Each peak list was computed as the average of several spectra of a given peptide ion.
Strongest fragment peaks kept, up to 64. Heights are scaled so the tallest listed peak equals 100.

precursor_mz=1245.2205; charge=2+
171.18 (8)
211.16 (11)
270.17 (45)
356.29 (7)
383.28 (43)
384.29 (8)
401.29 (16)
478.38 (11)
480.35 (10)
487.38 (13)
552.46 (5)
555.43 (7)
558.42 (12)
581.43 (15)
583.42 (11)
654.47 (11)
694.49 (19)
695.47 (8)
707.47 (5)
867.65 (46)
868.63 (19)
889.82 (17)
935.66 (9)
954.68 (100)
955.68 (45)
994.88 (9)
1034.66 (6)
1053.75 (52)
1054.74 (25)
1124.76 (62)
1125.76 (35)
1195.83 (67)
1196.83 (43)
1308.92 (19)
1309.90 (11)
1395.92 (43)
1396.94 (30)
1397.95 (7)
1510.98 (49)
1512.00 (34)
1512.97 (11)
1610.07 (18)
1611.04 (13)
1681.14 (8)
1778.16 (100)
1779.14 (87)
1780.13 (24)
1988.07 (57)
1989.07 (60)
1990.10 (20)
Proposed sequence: TSVLTPLPAVDSLAAVSPVLALAGAR
Probability: 99%
Modifications: none
Share of listed intensity explained: 89%
Backbone bonds with an ion: 15 of 25
Residues the ladder does not order: T1-L4, P6-L7, P18-L20, L22-R26
Assigned peaks:
y10 954.68
y19 1778.16
y19 iso1 1779.14
y13 1195.83
y12 1124.76
y21 iso1 1989.07
y21 1988.07
y11 1053.75
y16 1510.98
y9 867.65
b3-H2O 270.17
y10 iso1 955.68
b4-H2O 383.28
y13 iso1 1196.83
y15 1395.92
y12 iso1 1125.76
y16 iso1 1512.00
y15 iso1 1396.94
y11 iso1 1054.74
y9 iso1 868.63
b7-H2O 694.49
y14 1308.92
y17 1610.07
y19++ 889.82
b4 401.29
b6-H2O 581.43
y17 iso1 1611.04
y5 487.38
y6 558.42
y7-NH3 654.47
y14 iso1 1309.90
y21++ 994.88
b2-H2O 171.18
y18 1681.14
y4-H2O 356.29

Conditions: The sample comes from Zea mays. The spectra were recorded with HCD fragmentation. Expect fragment mass errors of up to 0.5 m/z.